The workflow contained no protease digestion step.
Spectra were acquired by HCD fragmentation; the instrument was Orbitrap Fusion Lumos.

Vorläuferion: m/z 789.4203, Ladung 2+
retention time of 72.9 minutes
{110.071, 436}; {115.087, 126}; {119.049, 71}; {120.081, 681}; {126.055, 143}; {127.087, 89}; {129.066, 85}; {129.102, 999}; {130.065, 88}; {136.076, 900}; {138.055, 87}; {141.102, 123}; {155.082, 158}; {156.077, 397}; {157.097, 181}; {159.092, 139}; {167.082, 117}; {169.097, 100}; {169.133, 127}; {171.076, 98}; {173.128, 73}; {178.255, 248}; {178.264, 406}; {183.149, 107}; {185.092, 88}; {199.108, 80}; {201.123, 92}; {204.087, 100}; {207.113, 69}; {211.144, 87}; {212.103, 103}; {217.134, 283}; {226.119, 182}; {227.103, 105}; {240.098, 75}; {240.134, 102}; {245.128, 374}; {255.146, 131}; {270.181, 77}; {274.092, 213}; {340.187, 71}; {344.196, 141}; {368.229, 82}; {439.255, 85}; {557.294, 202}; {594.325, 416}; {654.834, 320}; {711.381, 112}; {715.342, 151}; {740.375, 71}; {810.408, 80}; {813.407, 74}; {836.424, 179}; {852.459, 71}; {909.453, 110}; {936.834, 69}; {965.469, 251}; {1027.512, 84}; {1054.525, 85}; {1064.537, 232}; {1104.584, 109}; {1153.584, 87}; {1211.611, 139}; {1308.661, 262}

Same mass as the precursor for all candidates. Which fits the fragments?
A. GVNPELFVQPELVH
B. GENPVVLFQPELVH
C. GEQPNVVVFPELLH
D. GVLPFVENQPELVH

Option D, GVLPFVENQPELVH. Count the b and y ions that match: 6 for A, 4 for B, 1 for C and 13 for D.

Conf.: near certain, 99%
Fragment matches:
110.071  imm. H
120.081  imm. F
129.102  a2
156.077  y1
157.097  b2
183.149  internal LP-CO
199.108  internal PE-CO
211.144  internal LP
217.134  internal PF-CO
226.119  internal QP
227.103  internal PE
245.128  internal PF
255.146  y2
270.181  b3
340.187  internal PEL
344.196  internal PFV
368.229  y3
439.255  internal PELV
594.325  y5
654.834  y11²⁺
711.381  y12²⁺
715.342  internal PFVENQ
836.424  y7
965.469  y8
1064.537  y9
1211.611  y10
1308.661  y11